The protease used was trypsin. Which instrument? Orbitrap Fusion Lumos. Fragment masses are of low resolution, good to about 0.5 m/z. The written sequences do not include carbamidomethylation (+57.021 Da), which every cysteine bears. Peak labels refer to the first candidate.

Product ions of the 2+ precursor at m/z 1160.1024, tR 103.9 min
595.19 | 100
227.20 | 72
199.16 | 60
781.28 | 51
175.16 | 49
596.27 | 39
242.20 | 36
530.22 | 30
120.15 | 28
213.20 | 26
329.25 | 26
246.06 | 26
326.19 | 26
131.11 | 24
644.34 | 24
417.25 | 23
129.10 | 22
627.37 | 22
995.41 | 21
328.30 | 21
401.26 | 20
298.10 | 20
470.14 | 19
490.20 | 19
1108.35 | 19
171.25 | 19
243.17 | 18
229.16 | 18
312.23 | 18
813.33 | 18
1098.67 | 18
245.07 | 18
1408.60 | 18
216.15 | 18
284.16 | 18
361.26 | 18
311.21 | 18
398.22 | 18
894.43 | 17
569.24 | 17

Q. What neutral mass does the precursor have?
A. Computed: 2318.190 Da. Method: (m/z − 1.00728) × 2.

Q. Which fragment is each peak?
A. 175.16 (y1 +R) | 361.26 (y3 +AD) | 595.19 (y5 +PH) | 781.28 (y6 +W) | 995.41 (y8 +TL) | 1108.35 (y9 +L) | 227.20 (b2 +LI) | 326.19 (b3 +V) | 627.37 (b6 +EGD) | 813.33 (b8 +DA) | 199.16 (a2) | 298.10 (a3) | 894.43 (y7 or b9-H2O) | 596.27 (y5 isotope)

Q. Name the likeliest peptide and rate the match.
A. LIVEGDDAVAEVLTLWPHADR, probability 0.99